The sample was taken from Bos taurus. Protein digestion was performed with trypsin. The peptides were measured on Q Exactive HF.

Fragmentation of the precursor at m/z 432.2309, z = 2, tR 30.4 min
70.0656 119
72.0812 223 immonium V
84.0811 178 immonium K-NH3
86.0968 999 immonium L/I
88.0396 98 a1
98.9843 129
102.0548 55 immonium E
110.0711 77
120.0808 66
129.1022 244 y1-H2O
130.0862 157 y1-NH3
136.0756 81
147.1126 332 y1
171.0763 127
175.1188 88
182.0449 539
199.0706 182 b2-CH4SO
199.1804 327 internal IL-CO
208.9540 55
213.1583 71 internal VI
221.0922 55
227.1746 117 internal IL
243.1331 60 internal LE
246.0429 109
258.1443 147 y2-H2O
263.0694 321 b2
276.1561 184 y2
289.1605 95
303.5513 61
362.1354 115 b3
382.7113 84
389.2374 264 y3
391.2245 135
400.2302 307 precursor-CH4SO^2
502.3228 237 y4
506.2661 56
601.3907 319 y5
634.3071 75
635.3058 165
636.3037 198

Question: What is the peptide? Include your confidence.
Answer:
  DM[+15.9949]VILEK, probability 99%

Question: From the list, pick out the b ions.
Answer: b2 and b3.

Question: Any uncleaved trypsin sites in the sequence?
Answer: None.

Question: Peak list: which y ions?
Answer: y1, y2, y3, y4 and y5.

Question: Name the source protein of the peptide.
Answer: Coiled-coil domain containing 90B (CCDC90B, A0AAA9TGQ0), residues 222 to 228.